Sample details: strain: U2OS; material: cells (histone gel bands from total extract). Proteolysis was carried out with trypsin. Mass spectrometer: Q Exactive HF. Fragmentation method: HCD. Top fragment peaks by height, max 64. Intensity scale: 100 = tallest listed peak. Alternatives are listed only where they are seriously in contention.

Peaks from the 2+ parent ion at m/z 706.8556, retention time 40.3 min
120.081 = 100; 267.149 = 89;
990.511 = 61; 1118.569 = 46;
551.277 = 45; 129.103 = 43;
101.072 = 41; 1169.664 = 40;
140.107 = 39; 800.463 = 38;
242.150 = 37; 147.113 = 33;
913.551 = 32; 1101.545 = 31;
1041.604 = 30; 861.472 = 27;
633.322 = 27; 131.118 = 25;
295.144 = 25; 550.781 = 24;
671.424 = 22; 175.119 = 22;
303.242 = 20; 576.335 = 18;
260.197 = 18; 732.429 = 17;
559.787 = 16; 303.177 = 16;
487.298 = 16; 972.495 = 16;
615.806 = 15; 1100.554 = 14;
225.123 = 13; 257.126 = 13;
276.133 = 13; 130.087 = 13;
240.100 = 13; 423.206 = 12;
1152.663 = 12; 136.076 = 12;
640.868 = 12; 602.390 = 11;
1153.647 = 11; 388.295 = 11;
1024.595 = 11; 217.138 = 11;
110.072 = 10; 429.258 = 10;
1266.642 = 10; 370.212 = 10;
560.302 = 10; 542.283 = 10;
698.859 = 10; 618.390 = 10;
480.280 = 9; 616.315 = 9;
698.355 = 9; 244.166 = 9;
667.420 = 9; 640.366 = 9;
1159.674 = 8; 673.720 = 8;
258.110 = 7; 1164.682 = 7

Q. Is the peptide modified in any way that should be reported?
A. The answer is no.

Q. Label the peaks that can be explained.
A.
y(1) +K 147.113
y(2) +L 260.197
y(3) +K 388.295
y(5) +TE 618.390
y(6) +N 732.429
y(7) +E 861.472
y(8) +E 990.511
y(9) +Q 1118.569
y(9)^2 559.787
y(10)^2 +F 633.322
b(2) +FF 295.144
b(3) +Q 423.206
y(1)-H2O 129.103
y(1)-NH3 130.087
y(8)-H2O 972.495
y(9)-H2O 1100.554
y(9)-NH3 1101.545
y(9)-H2O^2 550.781
y(9)-NH3^2 551.277
a(2) 267.149
internal QE-H2O 240.100
internal QE 258.110
internal FQ 276.133
imm Q 101.072
imm F 120.081

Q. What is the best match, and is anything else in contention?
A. FFQEENTEKLK [high]

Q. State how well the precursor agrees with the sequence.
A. The calculated m/z equals 706.8564; accordingly, the error equals -1.2 ppm.

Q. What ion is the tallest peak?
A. The ion imm F accounts for m/z 120.081: the immonium ion of phenylalanine.

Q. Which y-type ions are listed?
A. y1, y2, y3, y5, y6, y7, y8, y9 and y10.

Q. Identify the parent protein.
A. 26S proteasome non-ATPase regulatory subunit 12 (PSMD12, O00232), residues 213 to 223.